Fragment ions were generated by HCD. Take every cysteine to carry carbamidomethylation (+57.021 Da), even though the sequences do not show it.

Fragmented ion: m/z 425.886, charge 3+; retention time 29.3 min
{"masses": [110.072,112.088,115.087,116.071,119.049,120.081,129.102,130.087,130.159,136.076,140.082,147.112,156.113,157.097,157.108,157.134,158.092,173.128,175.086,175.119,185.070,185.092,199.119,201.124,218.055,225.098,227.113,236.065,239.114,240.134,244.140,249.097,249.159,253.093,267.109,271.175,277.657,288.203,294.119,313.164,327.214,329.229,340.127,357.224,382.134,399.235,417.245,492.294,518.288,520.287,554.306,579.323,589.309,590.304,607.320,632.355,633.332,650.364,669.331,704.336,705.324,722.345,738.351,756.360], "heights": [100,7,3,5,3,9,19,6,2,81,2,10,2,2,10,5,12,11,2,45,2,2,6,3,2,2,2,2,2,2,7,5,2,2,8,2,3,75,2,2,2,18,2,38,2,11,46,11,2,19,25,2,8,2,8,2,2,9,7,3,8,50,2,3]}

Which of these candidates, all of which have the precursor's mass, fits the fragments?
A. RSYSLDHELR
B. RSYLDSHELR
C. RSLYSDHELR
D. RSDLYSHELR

C
The b and y ions that match come to 9 for A, 9 for B, 12 for C and 7 for D.

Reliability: confident
Peaks accounted for: H immonium = 110.072 | Y immonium = 136.076 | y2 = 288.203 | b6 = 722.345 | y3 = 417.245 | y1 = 175.119 | b3 = 357.224 | y4 = 554.306 | b4 = 520.287 | a3 = 329.229 | y1-NH3 = 158.092 | a4 = 492.294 | y3-H2O = 399.235 | internal SL-CO = 173.128 | y1-H2O = 157.108 | b6-NH3 = 705.324 | b5-H2O = 589.309 | b5 = 607.320 | internal HE = 267.109 | y5 = 669.331 | R-NH3 immonium = 112.088 | b2 = 244.140 | internal HE-H2O = 249.097 | internal SL = 201.124 | y6 = 756.360 | y4++ = 277.657 | b6-H2O = 704.336 | internal DH = 253.093 | y6-H2O = 738.351 | b2-NH3 = 227.113 | y2-NH3 = 271.175 | internal DH-CO = 225.098 | a5 = 579.323 | internal DHE = 382.134 | internal HE-CO = 239.114 | internal SDH = 340.127